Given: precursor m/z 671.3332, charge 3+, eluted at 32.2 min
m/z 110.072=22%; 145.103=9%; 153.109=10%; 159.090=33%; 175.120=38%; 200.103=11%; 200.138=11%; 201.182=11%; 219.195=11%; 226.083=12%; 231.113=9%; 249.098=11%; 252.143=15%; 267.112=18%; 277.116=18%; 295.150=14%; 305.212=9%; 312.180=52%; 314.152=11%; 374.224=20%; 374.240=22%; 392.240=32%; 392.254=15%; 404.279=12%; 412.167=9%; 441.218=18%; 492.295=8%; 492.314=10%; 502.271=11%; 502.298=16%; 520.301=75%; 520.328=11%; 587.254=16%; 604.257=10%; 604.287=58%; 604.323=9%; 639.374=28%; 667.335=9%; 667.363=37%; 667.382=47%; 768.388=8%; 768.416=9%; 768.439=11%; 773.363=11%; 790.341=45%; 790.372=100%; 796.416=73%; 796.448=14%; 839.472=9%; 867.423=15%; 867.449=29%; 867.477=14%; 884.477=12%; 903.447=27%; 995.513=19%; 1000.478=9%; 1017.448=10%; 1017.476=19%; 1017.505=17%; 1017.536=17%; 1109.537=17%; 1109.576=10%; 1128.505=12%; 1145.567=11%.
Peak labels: {"y1": 175.120, "y2": 312.180, "y3": 441.218, "y4": 604.287, "y5": 790.372, "y6": 903.447, "y7": 1017.476, "y8": 1145.567, "b1": 392.240, "b2": 520.301, "b3": 667.363, "b4": 796.416, "b5": 867.449, "b6": 995.513, "b7": 1109.537, "y2-NH3": 295.150, "y4-NH3": 587.254, "y7-NH3": 1000.478, "y8-NH3": 1128.505, "b2-H2O": 502.298, "a2": 492.314, "a3": 639.374, "a4": 768.416, "internal AQ": 200.103, "internal FE": 277.116, "imm(H)": 110.072, "imm(W)": 159.090, "whole tag": 305.212}
Possible identities:
* [iTRAQ8plex]-SQFEAQNIWYEHR: 99%
Theoretical neutral mass: 2010.9855 Da; Precursor mass error: -3.8 ppm; Explained intensity: 62%; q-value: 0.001; Species: Felis catus

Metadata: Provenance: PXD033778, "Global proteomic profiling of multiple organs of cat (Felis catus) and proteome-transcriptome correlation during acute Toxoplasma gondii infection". This one is from Felis catus. Sample conditions: time: 7 days post-infection. The enzyme used for digestion was trypsin. The data come from TripleTOF 5600.